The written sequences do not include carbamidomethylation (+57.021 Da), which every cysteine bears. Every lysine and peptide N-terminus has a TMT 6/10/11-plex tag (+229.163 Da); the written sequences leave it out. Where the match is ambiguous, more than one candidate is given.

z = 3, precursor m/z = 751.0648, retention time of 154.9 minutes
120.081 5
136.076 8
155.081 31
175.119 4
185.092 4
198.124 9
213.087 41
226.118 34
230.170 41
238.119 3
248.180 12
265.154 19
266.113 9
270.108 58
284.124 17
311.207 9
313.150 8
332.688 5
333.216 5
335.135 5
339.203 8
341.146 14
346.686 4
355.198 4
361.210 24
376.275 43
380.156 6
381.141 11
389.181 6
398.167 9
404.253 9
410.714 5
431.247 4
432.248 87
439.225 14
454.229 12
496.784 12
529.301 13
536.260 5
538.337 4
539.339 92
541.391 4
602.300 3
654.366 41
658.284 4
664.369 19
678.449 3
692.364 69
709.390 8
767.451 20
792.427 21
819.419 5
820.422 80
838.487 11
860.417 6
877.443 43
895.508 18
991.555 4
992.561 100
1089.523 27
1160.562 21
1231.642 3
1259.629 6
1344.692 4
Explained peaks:
  992.561 y7
  539.339 y2
  432.248 b2
  820.422 b5
  692.364 b4
  270.108 int GPD
  376.275 y1
  877.443 b6
  213.087 int PD
  230.170 whole tag
  654.366 y3
  226.118 int PGA
  155.081 int GP
  1089.523 b8
  361.210 b1
  1160.562 b9
  792.427 a5
  767.451 y4
  664.369 a4
  895.508 y6
  284.124 int PDA
  341.146 int GPDA
  529.301 b3
  496.784 y7^2+
  454.229 int PGALD
  838.487 y5
  398.167 int QGPD
  404.253 a2
  136.076 Imm-Y
  339.203 int PGAL
  1259.629 b10
  860.417 b6-NH3
  389.181 int PYQ
  333.216 a1
  185.092 int PD-CO
  658.284 int PYQGPD
  1231.642 a10
Best match: MAPYQGPDAVPGALDYK [99%]
Modifications: only the fixed ones; Protein match: Alpha-actinin-4 (ACTN4, O43707); Residues: 883-899; Taxon: Homo sapiens; Order taken from the database: P7-D8

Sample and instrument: The biological source of the sample is Homo sapiens. Sample conditions: material: lung tissue; clinical group: never-smoker lung adenocarcinoma without EGFR or ALK alteration; extract: tryptic peptides, high-pH reversed-phase fraction, global proteome; fraction: 19. The proteins were cleaved with trypsin. MS2 spectra: HCD, acquired on Q Exactive.